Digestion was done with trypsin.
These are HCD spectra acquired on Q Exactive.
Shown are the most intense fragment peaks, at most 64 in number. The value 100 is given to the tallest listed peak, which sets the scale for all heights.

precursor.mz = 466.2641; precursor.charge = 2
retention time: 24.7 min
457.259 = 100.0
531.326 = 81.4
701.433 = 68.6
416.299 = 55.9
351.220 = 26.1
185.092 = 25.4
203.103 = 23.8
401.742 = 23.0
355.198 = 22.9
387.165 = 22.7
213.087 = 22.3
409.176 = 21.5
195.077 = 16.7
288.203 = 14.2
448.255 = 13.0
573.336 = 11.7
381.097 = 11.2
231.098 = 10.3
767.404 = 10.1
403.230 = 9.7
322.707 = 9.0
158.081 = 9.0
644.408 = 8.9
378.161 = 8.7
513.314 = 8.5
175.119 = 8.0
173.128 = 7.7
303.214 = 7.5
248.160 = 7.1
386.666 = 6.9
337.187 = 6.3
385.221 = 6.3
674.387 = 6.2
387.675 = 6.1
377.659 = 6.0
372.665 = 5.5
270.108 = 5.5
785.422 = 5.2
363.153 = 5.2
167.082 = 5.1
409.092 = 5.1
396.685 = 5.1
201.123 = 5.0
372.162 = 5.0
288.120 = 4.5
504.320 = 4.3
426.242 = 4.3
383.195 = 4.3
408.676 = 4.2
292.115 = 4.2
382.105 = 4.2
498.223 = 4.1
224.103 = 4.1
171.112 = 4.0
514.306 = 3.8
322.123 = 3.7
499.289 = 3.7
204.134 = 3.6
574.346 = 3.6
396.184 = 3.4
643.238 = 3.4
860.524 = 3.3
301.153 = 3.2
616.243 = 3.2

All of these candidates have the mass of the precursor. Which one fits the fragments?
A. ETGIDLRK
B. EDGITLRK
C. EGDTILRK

Answer: A (ETGIDLRK).

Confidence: 0.99
Annotation: int GI at 171.112, a2 at 203.103, b2-H2O at 213.087, b2 at 231.098, b3-H2O at 270.108, b3 at 288.120, y2 at 303.214, y5 2+ at 322.707, y6 2+ at 351.220, b4-H2O at 383.195, int DLR at 385.221, y7 2+ at 401.742, y3 at 416.299, prec-H2O 2+ at 457.259, b5-H2O at 498.223, y4-H2O at 513.314, y4-NH3 at 514.306, y4 at 531.326, y5 at 644.408, y6 at 701.433, b7-H2O at 767.404, b7 at 785.422